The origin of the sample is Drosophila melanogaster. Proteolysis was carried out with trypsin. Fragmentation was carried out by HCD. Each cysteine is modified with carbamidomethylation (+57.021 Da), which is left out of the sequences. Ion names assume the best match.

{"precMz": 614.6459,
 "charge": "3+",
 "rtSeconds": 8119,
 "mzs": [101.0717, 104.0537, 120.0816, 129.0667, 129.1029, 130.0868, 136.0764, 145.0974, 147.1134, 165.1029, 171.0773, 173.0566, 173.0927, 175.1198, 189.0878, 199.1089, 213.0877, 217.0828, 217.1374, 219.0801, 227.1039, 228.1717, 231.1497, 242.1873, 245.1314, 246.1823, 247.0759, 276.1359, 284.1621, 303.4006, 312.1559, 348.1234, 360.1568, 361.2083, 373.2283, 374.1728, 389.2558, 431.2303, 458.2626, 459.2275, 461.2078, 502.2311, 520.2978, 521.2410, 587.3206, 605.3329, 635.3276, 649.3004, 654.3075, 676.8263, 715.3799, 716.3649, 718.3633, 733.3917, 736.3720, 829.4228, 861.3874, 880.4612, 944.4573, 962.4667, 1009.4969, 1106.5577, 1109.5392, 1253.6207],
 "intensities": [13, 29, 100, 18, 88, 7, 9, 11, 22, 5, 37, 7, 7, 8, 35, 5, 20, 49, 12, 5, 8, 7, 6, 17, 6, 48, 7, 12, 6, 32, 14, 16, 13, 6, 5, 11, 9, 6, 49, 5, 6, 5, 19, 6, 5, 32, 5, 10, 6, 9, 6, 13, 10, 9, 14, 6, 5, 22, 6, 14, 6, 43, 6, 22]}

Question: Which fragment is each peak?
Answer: 147.11 [y1] | 246.18 [y2] | 361.21 [y3] | 458.26 [y4] | 605.33 [y5] | 733.39 [y6] | 880.46 [y7] | 1009.50 [y8] | 1106.56 [y9] | 1253.62 [y10] | 217.08 [b2] | 348.12 [b3] | 461.21 [b4] | 736.37 [b6] | 962.47 [b8] | 1109.54 [b9] | 129.10 [y1-18] | 130.09 [y1-17] | 228.17 [y2-18] | 587.32 [y5-18] | 715.38 [y6-18] | 716.36 [y6-17] | 718.36 [b6-18] | 944.46 [b8-18] | 189.09 [a2] | 199.11 [internal PE-28] | 213.09 [internal PD] | 217.14 [internal ML-28] | 219.08 [internal DM-28] | 227.10 [internal PE] | 242.19 [internal LK] | 245.13 [internal ML] | 247.08 [internal DM] | 276.14 [internal FQ] | 312.16 [internal PDV] | 360.16 [internal FPD] | 373.23 [internal MLK] | 374.17 [internal FPE] | 389.26 [internal LKF] | 459.23 [internal FPDV] | 502.23 [internal PEFQ] | 520.30 [internal MLKF] | 521.24 [internal FPEF] | 649.30 [internal PEFQF] | 101.07 [Q immonium] | 104.05 [M immonium] | 120.08 [F immonium]

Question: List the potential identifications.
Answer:
#1 TDMLKFPEFQFPDVK [near certain, 99%]

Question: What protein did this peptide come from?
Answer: ATP synthase-coupling factor 6, mitochondrial (ATPsynCF6, Q24407), residues 83 to 97.